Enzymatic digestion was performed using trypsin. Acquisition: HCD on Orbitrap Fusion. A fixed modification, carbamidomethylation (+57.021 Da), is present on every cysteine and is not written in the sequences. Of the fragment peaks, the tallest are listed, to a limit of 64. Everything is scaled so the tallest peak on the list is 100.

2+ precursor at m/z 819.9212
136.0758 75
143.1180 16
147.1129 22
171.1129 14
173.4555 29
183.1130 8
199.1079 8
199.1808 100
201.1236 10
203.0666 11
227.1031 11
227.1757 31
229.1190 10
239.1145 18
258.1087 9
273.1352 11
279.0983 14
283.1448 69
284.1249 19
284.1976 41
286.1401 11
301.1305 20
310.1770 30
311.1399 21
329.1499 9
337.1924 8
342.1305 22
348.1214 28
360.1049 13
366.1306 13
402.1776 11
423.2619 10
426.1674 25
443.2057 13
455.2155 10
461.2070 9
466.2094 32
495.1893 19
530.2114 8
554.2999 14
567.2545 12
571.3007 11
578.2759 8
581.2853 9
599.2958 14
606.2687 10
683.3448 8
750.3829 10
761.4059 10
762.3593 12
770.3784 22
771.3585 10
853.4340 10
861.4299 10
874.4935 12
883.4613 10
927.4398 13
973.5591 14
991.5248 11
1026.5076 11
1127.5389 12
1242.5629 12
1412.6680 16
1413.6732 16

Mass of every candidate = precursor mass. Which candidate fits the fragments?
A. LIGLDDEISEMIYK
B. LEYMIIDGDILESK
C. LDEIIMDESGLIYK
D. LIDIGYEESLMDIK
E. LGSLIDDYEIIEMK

A

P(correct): 99%
Fragment ions: Imm-Y 136.08 | y1 147.11 | a2 199.18 | b2 227.18 | b3 284.20 | int(GLD) 286.14 | y2 310.18 | int(SEM) 348.12 | int(DDE) 360.10 | y3 423.26 | int(ISEM) 461.21 | y4 554.30 | y5 683.34 | y6 770.38 | y7 883.46 | y9 1127.54 | y10 1242.56 | y12 1412.67 | y12 iso1 1413.67
Looks chimeric with: FYDSVVGVGFTHYF (2+), giving b2 311.14 | y2 329.15 | b3 426.17 | y3 466.21 | y4 567.25 | y8 927.44 | y9 1026.51